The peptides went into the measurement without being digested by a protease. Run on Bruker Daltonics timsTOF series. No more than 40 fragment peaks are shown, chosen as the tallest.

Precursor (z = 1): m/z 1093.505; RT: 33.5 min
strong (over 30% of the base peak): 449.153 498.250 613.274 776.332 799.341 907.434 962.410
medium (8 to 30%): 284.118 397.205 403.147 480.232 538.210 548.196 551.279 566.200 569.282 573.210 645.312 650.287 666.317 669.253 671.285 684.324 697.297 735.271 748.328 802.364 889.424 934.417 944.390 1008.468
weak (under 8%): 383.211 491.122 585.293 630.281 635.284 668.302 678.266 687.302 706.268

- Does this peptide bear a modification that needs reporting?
  No, none.

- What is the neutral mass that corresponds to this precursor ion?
  1092.498 Da, which is the difference m/z − 1.00728 multiplied by 1.

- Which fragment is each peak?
  284.118  b3
397.205  b4
403.147  internal TADD
480.232  b5-H2O
498.250  b5
551.279  b6-H2O
569.282  b6
613.274  internal PITADD
666.317  b7-H2O
684.324  b7
697.297  y6
799.341  b8
889.424  y8-H2O
907.434  y8
934.417  a9
944.390  b9-H2O
962.410  b9

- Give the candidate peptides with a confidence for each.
    GEPITADDYL: near certain, 99%

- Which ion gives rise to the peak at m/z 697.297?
  The identity of the m/z 697.297 peak is y6: the last 6 residues (TADDYL), charge 1+.

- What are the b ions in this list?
  b3, b4, b5, b6, b7, b8 and b9.

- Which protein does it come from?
  Guanylate-binding protein 2 (GBP2, P32456), residues 191 to 200.

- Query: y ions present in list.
  y6 and y8.